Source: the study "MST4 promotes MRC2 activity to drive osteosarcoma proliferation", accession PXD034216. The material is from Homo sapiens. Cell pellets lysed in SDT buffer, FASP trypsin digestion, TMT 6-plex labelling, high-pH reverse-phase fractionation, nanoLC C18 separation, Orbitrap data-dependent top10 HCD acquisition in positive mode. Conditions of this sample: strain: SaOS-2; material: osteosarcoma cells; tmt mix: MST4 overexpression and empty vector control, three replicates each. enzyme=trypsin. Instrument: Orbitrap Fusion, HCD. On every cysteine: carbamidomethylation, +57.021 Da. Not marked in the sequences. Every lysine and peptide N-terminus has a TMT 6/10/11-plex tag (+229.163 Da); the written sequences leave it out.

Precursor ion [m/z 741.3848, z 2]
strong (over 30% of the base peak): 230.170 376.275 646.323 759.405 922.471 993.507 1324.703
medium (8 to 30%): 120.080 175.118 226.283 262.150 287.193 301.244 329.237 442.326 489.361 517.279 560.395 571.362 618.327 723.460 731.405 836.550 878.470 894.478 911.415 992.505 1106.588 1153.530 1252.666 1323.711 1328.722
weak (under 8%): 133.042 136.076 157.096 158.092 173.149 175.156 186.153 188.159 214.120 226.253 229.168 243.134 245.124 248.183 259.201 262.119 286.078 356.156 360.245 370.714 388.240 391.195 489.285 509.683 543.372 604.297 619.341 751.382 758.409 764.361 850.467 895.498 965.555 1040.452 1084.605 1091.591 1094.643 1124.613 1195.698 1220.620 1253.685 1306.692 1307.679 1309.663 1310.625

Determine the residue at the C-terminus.
R = arginine.

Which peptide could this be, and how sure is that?
VIECFNVESR (confident)

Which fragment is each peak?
[(175.12, "y1"), (262.15, "y2"), (391.20, "y3"), (604.30, "y5"), (751.38, "y6"), (911.42, "y7"), (1040.45, "y8"), (1153.53, "y9"), (329.24, "b1"), (442.33, "b2"), (571.36, "b3"), (731.41, "b4"), (878.47, "b5"), (992.51, "b6"), (1091.59, "b7"), (1220.62, "b8"), (158.09, "y1-NH3"), (245.12, "y2-NH3"), (301.24, "a1"), (543.37, "a3"), (850.47, "a5"), (120.08, "F immonium"), (133.04, "C(cam) immonium"), (230.17, "cleaved tag")]

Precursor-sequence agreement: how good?
Theoretical m/z 741.3846; mass error +0.2 ppm.